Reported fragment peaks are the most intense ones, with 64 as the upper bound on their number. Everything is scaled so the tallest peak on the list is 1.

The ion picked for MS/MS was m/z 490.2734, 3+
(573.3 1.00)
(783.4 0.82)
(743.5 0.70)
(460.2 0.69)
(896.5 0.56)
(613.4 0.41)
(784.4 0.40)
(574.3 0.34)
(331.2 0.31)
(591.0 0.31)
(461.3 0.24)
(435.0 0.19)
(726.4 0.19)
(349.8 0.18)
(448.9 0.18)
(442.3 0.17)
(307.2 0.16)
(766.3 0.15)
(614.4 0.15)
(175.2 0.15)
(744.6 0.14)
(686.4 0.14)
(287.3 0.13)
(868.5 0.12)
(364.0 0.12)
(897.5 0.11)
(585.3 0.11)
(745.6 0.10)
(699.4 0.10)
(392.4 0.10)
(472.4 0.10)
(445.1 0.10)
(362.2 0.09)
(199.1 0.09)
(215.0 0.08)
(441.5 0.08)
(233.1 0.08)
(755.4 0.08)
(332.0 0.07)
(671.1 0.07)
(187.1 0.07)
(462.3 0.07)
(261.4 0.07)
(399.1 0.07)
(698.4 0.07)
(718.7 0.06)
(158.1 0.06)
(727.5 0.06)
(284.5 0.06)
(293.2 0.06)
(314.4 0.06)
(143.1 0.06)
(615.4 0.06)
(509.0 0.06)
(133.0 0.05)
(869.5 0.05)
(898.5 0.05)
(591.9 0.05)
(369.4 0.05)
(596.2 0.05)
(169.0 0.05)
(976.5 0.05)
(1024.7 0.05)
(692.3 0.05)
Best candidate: C(cam)QRPALGLLEGVR (0.99)
Molecular formula: C62H109N21O18S | Precursor error: +0.2 ppm | Intensity explained: 75% | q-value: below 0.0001 | Protein: E3 ubiquitin-protein ligase TRIM58 (TRIM58, Q8NG06) | Organism: Homo sapiens | Precursor neutral mass: 1467.798 Da | Residues the ladder does not order: C1-Q2, P4-A5, G11-V12
Marked peaks:
175.2 y1
331.2 y3
460.2 y4
573.3 y5
287.3 y5(2+)
686.4 y6
743.5 y7
1024.7 y10
591.0 y11(2+)
445.1 b3
613.4 b5
307.2 b5(2+)
726.4 b6
783.4 b7
392.4 b7(2+)
896.5 b8
448.9 b8(2+)
158.1 y1-NH3
442.3 y4-H2O
596.2 b5-NH3
133.0 a1
585.3 a5
364.0 b6(2+) or y7-NH3(2+)
461.3 y4+i
574.3 y5+i
614.4 b5+i
727.5 b6+i
744.6 y7+i
784.4 b7+i
897.5 b8+i

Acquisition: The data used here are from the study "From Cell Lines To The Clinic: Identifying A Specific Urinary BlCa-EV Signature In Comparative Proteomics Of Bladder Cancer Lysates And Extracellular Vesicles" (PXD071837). This sample is of Homo sapiens origin. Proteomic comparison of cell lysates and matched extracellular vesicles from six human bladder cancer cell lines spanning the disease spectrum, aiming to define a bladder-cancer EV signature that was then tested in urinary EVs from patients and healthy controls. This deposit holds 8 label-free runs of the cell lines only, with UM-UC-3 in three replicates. The protein sample was treated with trypsin for digestion. Spectra were recorded on Orbitrap Eclipse using HCD fragmentation. The fragment scans are low resolution (about ±0.5 m/z).